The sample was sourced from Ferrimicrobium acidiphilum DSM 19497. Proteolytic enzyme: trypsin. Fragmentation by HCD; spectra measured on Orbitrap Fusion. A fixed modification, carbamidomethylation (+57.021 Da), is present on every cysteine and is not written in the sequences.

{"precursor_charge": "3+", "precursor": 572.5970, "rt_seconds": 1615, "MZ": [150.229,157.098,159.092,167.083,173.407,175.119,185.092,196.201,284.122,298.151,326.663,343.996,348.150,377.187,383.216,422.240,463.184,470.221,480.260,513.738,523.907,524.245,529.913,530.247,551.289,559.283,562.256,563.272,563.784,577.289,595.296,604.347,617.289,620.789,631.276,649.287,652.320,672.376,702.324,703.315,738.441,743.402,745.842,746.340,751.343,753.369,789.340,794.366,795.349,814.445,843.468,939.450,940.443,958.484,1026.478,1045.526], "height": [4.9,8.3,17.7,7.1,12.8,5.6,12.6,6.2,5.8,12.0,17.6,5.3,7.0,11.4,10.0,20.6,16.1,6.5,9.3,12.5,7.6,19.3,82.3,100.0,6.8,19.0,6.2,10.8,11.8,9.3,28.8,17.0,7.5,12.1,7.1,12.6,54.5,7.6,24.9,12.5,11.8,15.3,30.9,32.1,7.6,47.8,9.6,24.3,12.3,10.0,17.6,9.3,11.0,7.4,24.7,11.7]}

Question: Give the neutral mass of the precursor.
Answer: Result 1714.769 Da; calc: (m/z − 1.00728) × 3.

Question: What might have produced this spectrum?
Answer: GAPSYDVSWTGPDHAR (high)

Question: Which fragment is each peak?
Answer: 175.12 y1; 383.22 y3; 595.30 y5; 298.15 y5++; 652.32 y6; 326.66 y6++; 753.37 y7; 377.19 y7++; 939.45 y8; 470.22 y8++; 1026.48 y9; 513.74 y9++; 563.27 y10++; 620.79 y11++; 702.32 y12++; 745.84 y13++; 794.37 y14++; 529.91 y14+++; 577.29 y5-H2O; 463.18 int. PSYD; 562.26 int. PSYDV; 649.29 int. PSYDVS; 159.09 immonium W; 530.25 y14+++ 13C; 746.34 y13++ 13C